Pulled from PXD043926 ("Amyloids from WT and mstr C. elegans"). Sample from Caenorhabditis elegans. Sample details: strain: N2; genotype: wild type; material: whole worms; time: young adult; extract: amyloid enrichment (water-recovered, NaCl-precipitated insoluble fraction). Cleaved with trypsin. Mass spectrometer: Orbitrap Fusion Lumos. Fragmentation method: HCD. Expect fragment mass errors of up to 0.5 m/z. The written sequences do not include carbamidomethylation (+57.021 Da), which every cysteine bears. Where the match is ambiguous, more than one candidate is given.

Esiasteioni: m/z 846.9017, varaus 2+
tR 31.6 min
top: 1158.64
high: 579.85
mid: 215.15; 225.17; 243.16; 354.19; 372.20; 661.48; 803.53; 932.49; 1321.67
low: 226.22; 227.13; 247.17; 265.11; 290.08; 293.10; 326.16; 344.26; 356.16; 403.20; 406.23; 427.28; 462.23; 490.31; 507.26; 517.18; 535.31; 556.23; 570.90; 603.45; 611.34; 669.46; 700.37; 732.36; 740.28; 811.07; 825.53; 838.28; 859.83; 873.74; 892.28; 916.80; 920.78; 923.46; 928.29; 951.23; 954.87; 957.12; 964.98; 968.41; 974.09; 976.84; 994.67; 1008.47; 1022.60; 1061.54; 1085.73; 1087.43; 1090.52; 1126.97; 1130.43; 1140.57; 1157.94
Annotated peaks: y4 (490.31), y5 (603.45), y6 (732.36), y7 (803.53), y8 (932.49), y9 (1061.54), y10 (1158.64), y10^2+ (579.85), y11 (1321.67), y11^2+ (661.48), b2 (243.16), b3 (372.20), b9 (1090.52), y10-H2O (1140.57), y10-H2O^2+ (570.90), b2-H2O (225.17), b3-H2O (354.19), b4-H2O (517.18), a2 (215.15), a4 (507.26)
Likeliest peptide: ELEYPEEAEISLDR
Confidence: confident, 99%
Mods: none
Calculated monoisotopic mass: 1691.7890 Da
Precursor error: -0.1 ppm
Share of listed intensity explained: 76%
Organism: Caenorhabditis elegans
Neutral mass: 1691.789 Da
Residues whose order the peaks leave open: E1-L2, S11-R14